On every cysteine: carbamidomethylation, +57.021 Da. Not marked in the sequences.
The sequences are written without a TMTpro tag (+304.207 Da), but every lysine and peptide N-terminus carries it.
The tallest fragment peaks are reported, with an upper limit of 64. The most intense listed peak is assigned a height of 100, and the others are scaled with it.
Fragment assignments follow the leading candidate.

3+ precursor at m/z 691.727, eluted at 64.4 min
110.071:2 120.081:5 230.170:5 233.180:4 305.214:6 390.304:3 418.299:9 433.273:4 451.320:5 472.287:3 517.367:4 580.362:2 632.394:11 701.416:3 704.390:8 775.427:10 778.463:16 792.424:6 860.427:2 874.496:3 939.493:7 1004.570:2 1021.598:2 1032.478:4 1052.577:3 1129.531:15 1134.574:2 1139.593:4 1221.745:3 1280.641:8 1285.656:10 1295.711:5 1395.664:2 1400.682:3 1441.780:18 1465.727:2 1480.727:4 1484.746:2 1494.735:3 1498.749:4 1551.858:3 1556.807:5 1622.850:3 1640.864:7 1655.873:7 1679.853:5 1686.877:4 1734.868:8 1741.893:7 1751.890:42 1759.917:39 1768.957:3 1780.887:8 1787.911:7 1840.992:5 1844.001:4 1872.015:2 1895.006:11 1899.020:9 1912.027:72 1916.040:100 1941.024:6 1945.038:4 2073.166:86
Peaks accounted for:
451.320 y1
580.362 y2
778.463 y4
1021.598 y6
1441.780 y9
1556.807 y10
1655.873 y11
418.299 b1
517.367 b2
632.394 b3
792.424 b4
939.493 b5
1052.577 b6
1295.711 b8
1622.850 b11
1004.570 y6-NH3
390.304 a1
2073.166 precursor
120.081 F immonium
305.214 cleaved tag
Top candidate: LVDCFISRPTEK (almost certain)
PTMs: only the fixed ones | Intensity explained: 31% | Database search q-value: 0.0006 | From protein: Gap junction protein (Gjb6, A6KHB2) | Location: 177-188 | Precursor neutral mass: 2072.159 Da | Termini: one end was not made by the enzyme | Order not fixed by the main ion series: S7-R8, P9-T10

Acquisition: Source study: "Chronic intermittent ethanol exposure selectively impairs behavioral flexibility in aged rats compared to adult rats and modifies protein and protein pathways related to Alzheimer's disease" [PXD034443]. The sample is from Rattus norvegicus. Sample conditions: material: hippocampus; time: aged (70 weeks old at start); tmt mix: ethanol gavage and water gavage rats; fraction: 13. Digestion of the proteins employed trypsin. Measured on Q Exactive HF.